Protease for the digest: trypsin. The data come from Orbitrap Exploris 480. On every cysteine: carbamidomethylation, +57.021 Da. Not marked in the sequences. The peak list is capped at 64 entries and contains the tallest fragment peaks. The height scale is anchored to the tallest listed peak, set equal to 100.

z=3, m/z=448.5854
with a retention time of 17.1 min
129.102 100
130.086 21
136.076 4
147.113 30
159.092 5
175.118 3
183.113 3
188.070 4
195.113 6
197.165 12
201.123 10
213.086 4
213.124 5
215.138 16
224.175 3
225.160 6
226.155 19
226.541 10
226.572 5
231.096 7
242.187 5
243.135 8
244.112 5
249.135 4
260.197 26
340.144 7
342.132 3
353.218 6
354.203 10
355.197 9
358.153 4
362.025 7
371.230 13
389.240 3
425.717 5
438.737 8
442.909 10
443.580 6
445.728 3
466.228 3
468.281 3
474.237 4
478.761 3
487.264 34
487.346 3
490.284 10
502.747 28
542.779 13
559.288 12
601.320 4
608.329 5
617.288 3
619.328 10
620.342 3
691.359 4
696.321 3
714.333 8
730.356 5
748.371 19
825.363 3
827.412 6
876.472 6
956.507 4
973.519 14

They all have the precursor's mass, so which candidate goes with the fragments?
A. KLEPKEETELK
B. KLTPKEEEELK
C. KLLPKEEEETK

Candidate A: KLEPKEETELK. The counts of b and y ions that match are 15 for A, 6 for B and 3 for C.

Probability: 99%
Marked peaks:
y1: 147.113
y2: 260.197
y3: 389.240
y4: 490.284
y5: 619.328
y6: 748.371
y7: 876.472
y7^2+: 438.737
y8: 973.519
y8^2+: 487.264
y10^2+: 608.329
b2: 242.187
b3: 371.230
b4: 468.281
b9^2+: 542.779
y1-H2O: 129.102
y1-NH3: 130.086
y5-H2O: 601.320
y6-H2O: 730.356
b2-H2O: 224.175
b2-NH3: 225.160
b3-H2O: 353.218
b3-NH3: 354.203
precursor-NH3^3+: 442.909
internal ET-H2O: 213.086
internal LE-CO: 215.138
internal PK: 226.155
internal ET: 231.096
internal LE: 243.135
internal EPK: 355.197
internal PKEETE: 714.333